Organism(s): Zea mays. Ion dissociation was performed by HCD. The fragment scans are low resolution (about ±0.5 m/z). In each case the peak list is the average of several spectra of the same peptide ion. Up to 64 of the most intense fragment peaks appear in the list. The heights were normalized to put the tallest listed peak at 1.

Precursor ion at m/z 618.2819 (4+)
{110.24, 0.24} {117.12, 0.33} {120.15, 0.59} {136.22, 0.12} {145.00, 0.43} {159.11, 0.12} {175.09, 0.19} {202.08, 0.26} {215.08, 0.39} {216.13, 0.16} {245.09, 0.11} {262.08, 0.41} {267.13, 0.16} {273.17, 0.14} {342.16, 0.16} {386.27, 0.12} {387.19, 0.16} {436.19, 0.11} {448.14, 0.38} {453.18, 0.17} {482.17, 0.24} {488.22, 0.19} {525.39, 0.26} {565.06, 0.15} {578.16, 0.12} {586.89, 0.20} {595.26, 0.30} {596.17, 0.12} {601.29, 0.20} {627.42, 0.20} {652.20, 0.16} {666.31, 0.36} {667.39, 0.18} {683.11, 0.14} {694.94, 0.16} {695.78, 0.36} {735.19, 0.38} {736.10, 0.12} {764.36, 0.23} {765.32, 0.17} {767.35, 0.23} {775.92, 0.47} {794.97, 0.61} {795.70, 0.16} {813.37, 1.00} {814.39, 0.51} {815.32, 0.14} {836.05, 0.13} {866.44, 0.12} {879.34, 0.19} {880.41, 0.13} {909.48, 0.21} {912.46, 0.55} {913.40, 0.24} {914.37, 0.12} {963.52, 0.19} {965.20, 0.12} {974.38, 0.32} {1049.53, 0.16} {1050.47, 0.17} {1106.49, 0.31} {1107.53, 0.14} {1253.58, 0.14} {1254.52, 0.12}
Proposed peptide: SGGAIHEFSDSQ(+0.98)FGHVFAFGESR (prob. 99%)
Modified residues: deamidation on Q12
Calculated monoisotopic mass: 2469.0986 Da
Share of listed intensity explained: 61%
Bonds covered: 18 of 22
Assigned peaks: a2 (117.12); Imm-F (120.15); b2 (145.00); y1 (175.09); b3 (202.08); y2-NH3 or a4 (245.09); y2 (262.08); b4 (273.17); b5 (386.27); y4 (448.14); y9 2+ (525.39); y5 (595.26); y5 isotope (596.17); y11 2+ (627.42); b7 (652.20); y6 (666.31); y6 isotope (667.39); y18 3+ (695.78); y13 2+ (735.19); y22 3+ (794.97); y7 (813.37); y7 isotope (814.39); y8 (912.46); y8 isotope (913.40); y17 2+ (974.38); y9 (1049.53); y10 (1106.49); y10 isotope (1107.53); y11 (1253.58); y11 isotope (1254.52)